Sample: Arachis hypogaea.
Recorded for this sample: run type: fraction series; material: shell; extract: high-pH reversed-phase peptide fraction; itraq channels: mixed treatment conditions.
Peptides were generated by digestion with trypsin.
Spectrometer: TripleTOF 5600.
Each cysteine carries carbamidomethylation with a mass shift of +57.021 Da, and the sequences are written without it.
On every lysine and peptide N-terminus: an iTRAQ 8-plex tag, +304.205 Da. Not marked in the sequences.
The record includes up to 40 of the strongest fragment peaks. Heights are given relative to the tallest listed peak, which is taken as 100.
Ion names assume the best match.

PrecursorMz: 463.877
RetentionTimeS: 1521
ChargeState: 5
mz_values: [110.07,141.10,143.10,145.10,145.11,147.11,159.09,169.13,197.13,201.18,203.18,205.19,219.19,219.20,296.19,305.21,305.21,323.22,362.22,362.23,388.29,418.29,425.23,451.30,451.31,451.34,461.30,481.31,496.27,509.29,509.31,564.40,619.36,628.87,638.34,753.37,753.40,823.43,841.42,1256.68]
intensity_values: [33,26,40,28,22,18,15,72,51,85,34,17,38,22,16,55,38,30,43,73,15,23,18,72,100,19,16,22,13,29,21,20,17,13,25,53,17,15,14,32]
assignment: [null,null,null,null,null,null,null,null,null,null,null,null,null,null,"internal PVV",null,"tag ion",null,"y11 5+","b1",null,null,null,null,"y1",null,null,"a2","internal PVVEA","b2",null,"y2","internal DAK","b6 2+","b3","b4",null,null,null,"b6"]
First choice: GFEDAKPVVEALK [almost certain]
Theoretical neutral mass: 2314.3665 Da
Intensity explained: 38%
Cleavages seen: 7 of 12
Order not shown by the fragments: A5-K6, P7-A11